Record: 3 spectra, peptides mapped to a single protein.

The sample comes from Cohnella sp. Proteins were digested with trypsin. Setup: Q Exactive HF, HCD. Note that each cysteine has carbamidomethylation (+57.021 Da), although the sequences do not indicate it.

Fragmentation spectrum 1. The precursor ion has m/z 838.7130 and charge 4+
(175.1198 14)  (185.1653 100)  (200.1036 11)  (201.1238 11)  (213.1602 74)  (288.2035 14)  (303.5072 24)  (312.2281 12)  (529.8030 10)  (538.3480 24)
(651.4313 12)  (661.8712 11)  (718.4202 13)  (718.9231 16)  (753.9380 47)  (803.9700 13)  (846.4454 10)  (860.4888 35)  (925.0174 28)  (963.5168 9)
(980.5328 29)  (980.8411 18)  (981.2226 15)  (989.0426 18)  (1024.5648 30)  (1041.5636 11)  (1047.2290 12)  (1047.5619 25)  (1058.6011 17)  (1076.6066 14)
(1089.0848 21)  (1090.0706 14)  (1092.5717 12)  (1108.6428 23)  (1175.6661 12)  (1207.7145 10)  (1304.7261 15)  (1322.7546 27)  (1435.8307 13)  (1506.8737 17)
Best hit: VIVTPHLGASTVEAQENVAIDVSEQLLHILR (very strong)
Marked peaks: 175.1198 y1; 288.2035 y2; 538.3480 y4; 651.4313 y5; 1108.6428 y9; 1207.7145 y10; 1322.7546 y11; 661.8712 y11(2+); 1435.8307 y12; 718.4202 y12(2+); 1506.8737 y13; 753.9380 y13(2+); 860.4888 y15(2+); 925.0174 y16(2+); 989.0426 y17(2+); 1024.5648 y18(2+); 1089.0848 y19(2+); 980.5328 y27(3+); 1047.2290 y29(3+); 213.1602 b2; 312.2281 b3; 1076.6066 b11; 1175.6661 b12; 1304.7261 b13; 1058.6011 b11-H2O; 529.8030 b11-H2O(2+); 185.1653 a2; 200.1036 int. AQ; 201.1238 int. VT; 718.9231 y12(2+) 13C; 1047.5619 y29(3+) 13C

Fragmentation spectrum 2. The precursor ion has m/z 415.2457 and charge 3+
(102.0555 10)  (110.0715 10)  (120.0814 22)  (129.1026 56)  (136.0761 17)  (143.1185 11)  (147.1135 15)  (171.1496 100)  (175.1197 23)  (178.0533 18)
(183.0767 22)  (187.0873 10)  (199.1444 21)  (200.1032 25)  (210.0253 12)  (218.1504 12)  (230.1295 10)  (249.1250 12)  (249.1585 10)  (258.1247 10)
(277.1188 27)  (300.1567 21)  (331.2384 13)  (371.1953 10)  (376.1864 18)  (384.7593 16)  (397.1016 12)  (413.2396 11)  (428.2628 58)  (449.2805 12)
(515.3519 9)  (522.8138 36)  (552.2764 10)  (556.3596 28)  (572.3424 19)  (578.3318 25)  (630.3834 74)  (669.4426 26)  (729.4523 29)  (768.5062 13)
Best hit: AQFEVIKPGVR (very strong)
Marked peaks: 175.1197 y1; 428.2628 y4; 556.3596 y5; 669.4426 y6; 768.5062 y7; 384.7593 y7(2+); 449.2805 y8(2+); 522.8138 y9(2+); 200.1032 b2; 578.3318 y10-NH3(2+); 183.0767 b2-NH3; 376.1864 int. FEV; 102.0555 E immonium; 120.0814 F immonium

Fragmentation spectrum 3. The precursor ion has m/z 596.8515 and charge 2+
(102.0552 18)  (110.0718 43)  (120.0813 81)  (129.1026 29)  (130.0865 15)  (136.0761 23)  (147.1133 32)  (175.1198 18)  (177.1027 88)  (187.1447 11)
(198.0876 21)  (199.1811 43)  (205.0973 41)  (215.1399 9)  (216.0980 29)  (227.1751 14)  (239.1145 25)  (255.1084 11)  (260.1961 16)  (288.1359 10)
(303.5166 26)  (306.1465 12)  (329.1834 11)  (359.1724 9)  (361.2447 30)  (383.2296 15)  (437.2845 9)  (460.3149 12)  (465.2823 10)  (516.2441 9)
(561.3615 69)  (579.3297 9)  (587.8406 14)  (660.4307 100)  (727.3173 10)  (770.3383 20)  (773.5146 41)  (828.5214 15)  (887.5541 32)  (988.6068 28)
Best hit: GFTNLVTVTLK (very strong)
Marked peaks: 147.1133 y1; 260.1961 y2; 361.2447 y3; 460.3149 y4; 561.3615 y5; 660.4307 y6; 773.5146 y7; 887.5541 y8; 988.6068 y9; 205.0973 b2; 306.1465 b3; 129.1026 y1-H2O; 130.0865 y1-NH3; 288.1359 b3-H2O; 516.2441 b5-NH3; 177.1027 a2; 587.8406 precursor-H2O(2+); 187.1447 int. TL-CO; 198.0876 int. TN-H2O; 215.1399 int. TL; 216.0980 int. TN; 329.1834 int. TNL; 120.0813 F immonium

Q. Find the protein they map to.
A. D-3-phosphoglycerate dehydrogenase (serA, A0ABT6TF53, Cohnella hashimotonis).

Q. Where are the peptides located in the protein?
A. AQFEVIKPGVR (216-226), VIVTPHLGASTVEAQENVAIDVSEQLLHILR (275-305), GFTNLVTVTLK (411-421).

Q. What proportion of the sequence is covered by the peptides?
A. Coverage: 53 of 530 residues, 10%.